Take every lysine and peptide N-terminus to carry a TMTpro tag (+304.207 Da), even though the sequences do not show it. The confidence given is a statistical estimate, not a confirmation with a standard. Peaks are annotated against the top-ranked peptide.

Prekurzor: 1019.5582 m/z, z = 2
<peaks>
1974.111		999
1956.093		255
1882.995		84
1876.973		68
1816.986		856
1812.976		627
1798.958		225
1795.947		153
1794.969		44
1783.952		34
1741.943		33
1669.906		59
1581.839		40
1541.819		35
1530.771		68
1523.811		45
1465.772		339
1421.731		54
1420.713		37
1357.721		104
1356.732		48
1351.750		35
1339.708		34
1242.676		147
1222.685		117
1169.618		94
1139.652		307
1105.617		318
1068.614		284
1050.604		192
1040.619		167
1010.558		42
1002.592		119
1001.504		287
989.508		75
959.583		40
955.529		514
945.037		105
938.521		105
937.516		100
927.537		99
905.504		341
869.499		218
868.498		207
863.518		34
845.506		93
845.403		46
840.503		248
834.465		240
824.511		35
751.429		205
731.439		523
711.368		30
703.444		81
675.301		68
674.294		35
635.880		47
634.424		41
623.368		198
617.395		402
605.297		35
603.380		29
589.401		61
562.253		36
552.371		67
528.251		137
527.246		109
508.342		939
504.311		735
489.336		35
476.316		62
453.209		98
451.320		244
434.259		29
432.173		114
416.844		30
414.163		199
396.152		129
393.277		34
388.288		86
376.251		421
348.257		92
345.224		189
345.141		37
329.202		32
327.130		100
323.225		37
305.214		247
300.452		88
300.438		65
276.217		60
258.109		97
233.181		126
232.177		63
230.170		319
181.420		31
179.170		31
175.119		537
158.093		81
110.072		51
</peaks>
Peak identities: 110.072 H immonium | 305.214 cleaved tag | 348.257 a(1) | 376.251 b(1) | 451.320 y(1) | 476.316 a(2) | 504.311 b(2) | 508.342 y(2) | 589.401 a(3) | 617.395 b(3) | 623.368 y(3) | 703.444 a(4) | 731.439 b(4) | 751.429 y(4) | 834.465 y(5)-CH4SO | 840.503 a(5) | 868.498 b(5) | 869.499 b(5) iso1 | 905.504 y(6)-CH4SO | 927.537 a(6) | 937.516 b(6)-H2O | 938.521 b(6)-H2O iso1 | 955.529 b(6) | 1040.619 a(7) | 1050.604 b(7)-H2O | 1068.614 b(7) | 1105.617 y(8)-CH4SO | 1139.652 b(8) | 1169.618 y(8) | 1222.685 b(9)-CH4SO | 1242.676 y(9)-CH4SO | 1420.713 y(10) | 1465.772 b(11)-CH4SO
Peptide: AQINHSIAM[Oxidation]QN[Deamidated]GK as its M+1 isotope
How sure: very likely, 90%
Could also be: none in contention
Elemental formula: C74[13C]14H147N21[15N]4O27S
Calculated mass: 2036.0970 Da
Explained intensity: 51%
Cleavages seen: 12 of 12
Protein match: Myozenin-2 (MYOZ2, Q9NPC6)
Protein positions: 79-91
Protein's organism: Homo sapiens
Measured neutral mass: 2037.102 Da (M+1 peak)
Order not fixed by the main ion series: none

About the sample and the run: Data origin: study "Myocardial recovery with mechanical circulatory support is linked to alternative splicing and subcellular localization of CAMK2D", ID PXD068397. The sample material stems from Homo sapiens. The protease used was trypsin. Instrument = Q Exactive HF-X. Where isotope peaks gave a fragment's charge, it was converted to its singly charged m/z.